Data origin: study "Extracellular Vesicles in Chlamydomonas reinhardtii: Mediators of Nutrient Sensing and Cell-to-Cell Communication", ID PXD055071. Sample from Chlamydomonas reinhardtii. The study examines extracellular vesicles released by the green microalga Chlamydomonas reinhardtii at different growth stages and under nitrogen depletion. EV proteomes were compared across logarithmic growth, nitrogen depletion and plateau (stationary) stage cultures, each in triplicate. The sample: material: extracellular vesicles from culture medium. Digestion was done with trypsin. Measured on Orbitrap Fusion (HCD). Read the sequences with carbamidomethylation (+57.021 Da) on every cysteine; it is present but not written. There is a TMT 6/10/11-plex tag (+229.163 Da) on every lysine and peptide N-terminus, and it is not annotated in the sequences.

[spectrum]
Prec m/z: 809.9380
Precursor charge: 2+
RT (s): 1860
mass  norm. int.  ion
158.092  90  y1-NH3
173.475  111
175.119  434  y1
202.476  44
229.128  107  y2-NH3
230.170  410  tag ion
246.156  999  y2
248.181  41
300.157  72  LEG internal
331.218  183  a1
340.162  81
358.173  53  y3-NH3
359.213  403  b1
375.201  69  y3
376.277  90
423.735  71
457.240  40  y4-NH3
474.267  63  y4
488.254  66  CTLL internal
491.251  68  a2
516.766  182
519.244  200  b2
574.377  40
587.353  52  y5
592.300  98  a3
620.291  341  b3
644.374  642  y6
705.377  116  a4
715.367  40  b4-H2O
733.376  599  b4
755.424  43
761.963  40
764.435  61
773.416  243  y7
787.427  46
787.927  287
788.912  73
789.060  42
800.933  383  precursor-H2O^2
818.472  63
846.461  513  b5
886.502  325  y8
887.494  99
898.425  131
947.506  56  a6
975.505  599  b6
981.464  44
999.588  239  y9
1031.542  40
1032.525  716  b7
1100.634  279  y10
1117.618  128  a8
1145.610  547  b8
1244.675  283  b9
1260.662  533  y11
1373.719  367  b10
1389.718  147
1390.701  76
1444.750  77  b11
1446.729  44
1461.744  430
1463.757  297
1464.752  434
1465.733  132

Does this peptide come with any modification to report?
No reportable modification.

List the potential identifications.
ECTLLEGLVEAR (99%)

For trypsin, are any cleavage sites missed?
No missed sites.

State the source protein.
Uncharacterized protein (CHLRE_02g099150v5, A8I1Y7), residues 233 to 244.

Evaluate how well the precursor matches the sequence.
Calc. m/z 809.9372, error +1.0 ppm.